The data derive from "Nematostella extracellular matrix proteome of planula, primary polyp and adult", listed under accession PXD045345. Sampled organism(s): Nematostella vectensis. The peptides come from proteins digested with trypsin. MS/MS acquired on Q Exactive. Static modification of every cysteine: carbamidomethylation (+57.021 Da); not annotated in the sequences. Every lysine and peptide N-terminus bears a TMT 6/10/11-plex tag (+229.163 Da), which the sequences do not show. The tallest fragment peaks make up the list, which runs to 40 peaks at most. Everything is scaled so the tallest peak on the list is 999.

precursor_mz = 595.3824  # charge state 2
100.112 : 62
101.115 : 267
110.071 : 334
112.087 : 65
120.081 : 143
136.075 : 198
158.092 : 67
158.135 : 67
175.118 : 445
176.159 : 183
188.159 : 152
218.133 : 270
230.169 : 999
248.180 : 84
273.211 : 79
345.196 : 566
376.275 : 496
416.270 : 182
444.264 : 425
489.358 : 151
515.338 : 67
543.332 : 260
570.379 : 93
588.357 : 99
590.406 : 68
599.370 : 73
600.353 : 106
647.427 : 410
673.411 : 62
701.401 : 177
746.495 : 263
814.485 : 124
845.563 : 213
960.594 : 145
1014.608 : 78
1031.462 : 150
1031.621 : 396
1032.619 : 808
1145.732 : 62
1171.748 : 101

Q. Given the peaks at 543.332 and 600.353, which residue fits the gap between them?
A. The gap amounts to 57.021; the matching residue is glycine (G) at residue mass 57.021.

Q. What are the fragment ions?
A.
376.275,y1 +K
489.358,y2 +L
590.406,y3 +T
647.427,y4 +G
746.495,y5 +V
845.563,y6 +V
345.196,b1 +D
444.264,b2 +V
543.332,b3 +V
600.353,b4 +G
701.401,b5 +T
814.485,b6 +L
416.270,a2
515.338,a3
673.411,a5
230.169,tag ion

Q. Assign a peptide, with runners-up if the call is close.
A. DVVGTLK - near certain

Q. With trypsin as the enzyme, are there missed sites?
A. None.

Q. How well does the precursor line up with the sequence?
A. Theoretical m/z = 595.3815, thus error = +1.6 ppm.

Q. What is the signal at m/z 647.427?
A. The annotation at m/z 647.427 is y4, which stands for the last 4 residues (GTLK), charge 1+.